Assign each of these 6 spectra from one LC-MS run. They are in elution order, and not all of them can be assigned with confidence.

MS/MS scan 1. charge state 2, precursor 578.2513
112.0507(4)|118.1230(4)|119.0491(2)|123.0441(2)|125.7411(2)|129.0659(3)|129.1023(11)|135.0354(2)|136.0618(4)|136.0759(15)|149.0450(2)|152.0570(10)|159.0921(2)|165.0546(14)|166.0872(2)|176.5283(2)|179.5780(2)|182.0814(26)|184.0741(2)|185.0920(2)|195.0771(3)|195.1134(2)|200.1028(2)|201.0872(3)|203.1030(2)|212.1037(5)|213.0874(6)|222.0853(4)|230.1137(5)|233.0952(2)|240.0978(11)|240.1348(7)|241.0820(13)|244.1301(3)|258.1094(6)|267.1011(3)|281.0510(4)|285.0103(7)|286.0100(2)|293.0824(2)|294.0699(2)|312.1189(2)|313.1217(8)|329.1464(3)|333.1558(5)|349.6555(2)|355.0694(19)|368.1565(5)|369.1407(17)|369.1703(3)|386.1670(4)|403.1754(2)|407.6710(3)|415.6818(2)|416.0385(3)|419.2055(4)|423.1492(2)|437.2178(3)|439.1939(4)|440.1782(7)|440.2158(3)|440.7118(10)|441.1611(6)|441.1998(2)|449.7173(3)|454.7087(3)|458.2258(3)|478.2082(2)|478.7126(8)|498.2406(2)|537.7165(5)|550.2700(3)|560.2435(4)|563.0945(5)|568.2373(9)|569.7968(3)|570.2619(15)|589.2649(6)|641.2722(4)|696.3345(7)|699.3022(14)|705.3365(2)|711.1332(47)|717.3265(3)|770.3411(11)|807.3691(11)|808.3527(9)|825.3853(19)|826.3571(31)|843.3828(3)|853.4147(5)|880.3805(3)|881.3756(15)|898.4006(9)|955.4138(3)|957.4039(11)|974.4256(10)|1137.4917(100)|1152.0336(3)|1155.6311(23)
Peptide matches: {"QEQAEKEMY": "almost certain"}
Annotated peaks:
y1: 182.0814
y2: 313.1217
y4: 570.2619
y5: 699.3022
y6: 770.3411
y7: 898.4006
b2: 258.1094
b3: 386.1670
b7: 843.3828
b8: 974.4256
y7-H2O: 880.3805
y7-NH3: 881.3756
b2-H2O: 240.0978
b2-NH3: 241.0820
b3-H2O: 368.1565
b3-NH3: 369.1407
b4-H2O: 439.1939
b4-NH3: 440.1782
b5-H2O: 568.2373
b6-H2O: 696.3345
b7-NH3: 826.3571
b8-NH3: 957.4039
b8-H2O++: 478.7126
a2: 230.1137
int(EQA): 329.1464
int(AEKE): 458.2258
immonium Y: 136.0759

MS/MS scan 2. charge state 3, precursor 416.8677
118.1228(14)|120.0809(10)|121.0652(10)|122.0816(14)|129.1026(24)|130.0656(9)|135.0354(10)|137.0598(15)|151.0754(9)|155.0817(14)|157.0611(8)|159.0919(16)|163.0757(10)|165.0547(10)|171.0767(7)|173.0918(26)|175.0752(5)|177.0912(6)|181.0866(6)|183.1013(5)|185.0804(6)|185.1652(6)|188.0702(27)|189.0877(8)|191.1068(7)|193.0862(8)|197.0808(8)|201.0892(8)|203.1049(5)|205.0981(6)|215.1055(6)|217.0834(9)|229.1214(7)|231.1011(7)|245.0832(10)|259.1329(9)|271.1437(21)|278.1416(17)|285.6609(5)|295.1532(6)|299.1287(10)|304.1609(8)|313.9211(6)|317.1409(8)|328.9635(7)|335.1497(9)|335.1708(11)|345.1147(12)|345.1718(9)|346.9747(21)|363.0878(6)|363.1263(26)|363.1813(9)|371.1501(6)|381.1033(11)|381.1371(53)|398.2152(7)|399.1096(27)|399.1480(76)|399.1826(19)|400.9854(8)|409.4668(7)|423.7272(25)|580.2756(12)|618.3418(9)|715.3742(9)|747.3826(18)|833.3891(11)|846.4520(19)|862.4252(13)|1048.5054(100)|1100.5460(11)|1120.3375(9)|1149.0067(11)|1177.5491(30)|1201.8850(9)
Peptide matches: {"AESDVERKEW": "almost certain"}
Annotated peaks:
y1: 205.0981
y4: 618.3418
y5: 747.3826
y6: 846.4520
y6++: 423.7272
y8: 1048.5054
y9: 1177.5491
b2: 201.0892
y9-H2O++: 580.2756
a2: 173.0918
immonium W: 159.0919

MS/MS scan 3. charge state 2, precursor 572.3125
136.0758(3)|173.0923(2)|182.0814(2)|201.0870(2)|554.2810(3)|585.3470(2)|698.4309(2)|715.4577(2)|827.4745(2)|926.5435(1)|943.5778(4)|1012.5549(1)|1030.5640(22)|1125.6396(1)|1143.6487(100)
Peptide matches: {"HAVDLIQKGY": "about even"}
Annotated peaks:
y1: 182.0814
immonium Y: 136.0758

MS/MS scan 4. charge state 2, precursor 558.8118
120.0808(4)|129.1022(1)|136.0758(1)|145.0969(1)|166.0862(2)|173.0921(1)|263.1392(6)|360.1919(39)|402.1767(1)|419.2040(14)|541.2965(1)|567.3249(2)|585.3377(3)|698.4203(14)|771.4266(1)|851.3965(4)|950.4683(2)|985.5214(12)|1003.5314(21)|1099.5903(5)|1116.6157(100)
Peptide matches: {"RFDPVRVDI": "highly likely"}
Annotated peaks:
y6: 698.4203
b3: 419.2040
b6: 771.4266
b8: 985.5214
b3-NH3: 402.1767
p: 1116.6157
immonium F: 120.0808

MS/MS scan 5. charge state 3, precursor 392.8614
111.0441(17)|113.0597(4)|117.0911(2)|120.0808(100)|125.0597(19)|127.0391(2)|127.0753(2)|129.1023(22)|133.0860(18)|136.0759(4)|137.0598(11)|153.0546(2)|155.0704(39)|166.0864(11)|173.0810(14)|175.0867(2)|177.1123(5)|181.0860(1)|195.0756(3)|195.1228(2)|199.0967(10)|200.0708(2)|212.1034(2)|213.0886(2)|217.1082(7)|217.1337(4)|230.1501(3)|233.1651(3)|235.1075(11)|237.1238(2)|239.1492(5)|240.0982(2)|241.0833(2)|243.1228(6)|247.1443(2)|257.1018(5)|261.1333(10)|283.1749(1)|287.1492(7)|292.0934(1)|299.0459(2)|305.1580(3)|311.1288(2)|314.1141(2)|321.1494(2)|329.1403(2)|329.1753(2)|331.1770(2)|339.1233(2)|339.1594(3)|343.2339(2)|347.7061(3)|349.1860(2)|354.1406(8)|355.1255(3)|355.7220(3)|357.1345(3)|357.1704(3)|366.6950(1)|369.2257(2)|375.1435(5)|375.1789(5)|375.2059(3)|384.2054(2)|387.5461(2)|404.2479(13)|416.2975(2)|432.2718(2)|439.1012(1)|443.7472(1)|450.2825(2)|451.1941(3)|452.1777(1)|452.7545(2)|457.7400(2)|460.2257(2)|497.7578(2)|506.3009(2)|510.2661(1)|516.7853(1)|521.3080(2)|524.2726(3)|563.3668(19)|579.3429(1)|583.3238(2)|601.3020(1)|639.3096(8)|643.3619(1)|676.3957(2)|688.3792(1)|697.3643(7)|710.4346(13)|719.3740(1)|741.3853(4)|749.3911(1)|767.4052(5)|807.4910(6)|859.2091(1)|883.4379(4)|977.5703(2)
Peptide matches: {"DFFKERTSF": "almost certain"}
Annotated peaks:
y1: 166.0864
y4: 510.2661
y5: 639.3096
y6: 767.4052
y6++: 384.2054
y7++: 457.7400
y6-H2O: 749.3911
a2: 235.1075
immonium F: 120.0808
Further peaks fit a co-eluting peptide: QENPFFRKL, charge 3, m/z 393.55; its peaks: y3 416.2975, y4 563.3668, y5 710.4346, y6 807.4910

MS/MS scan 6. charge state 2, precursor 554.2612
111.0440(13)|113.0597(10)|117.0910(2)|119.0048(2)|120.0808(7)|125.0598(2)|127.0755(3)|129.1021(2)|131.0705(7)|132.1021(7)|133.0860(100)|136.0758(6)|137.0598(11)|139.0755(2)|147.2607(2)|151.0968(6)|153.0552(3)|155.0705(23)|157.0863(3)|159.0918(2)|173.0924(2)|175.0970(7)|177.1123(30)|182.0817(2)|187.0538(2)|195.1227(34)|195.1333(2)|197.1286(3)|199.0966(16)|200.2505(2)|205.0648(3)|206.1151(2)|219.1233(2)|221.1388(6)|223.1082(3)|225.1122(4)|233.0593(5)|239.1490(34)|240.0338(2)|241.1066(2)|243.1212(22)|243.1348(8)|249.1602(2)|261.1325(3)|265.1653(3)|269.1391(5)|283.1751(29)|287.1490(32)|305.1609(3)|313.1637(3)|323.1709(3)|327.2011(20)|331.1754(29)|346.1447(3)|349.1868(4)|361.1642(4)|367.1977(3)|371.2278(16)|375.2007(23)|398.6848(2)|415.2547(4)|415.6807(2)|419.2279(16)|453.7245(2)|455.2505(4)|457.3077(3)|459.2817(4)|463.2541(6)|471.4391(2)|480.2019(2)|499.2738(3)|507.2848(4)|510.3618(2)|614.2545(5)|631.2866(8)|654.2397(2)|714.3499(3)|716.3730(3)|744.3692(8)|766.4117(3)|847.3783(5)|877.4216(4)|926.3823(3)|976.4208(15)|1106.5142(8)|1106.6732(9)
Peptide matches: {"KWDSNICEL": "highly likely"}
Annotated peaks:
y1: 132.1021
b5: 631.2866
b6: 744.3692
b7: 847.3783
b8: 976.4208
y2-H2O: 243.1348
y3-H2O: 346.1447
b5-NH3: 614.2545
b7-NH3++: 415.6807
b8-NH3++: 480.2019
a6: 716.3730
immonium W: 159.0918

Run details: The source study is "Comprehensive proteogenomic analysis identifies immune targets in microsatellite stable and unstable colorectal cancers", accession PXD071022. Derived from Homo sapiens. Recorded for this sample: material: primary tumor tissue (sigmoid colon); clinical group: colon adenocarcinoma; extract: HLA class I peptides (W6/32 immunoprecipitation). Protease: none. Measured on Orbitrap Ascend.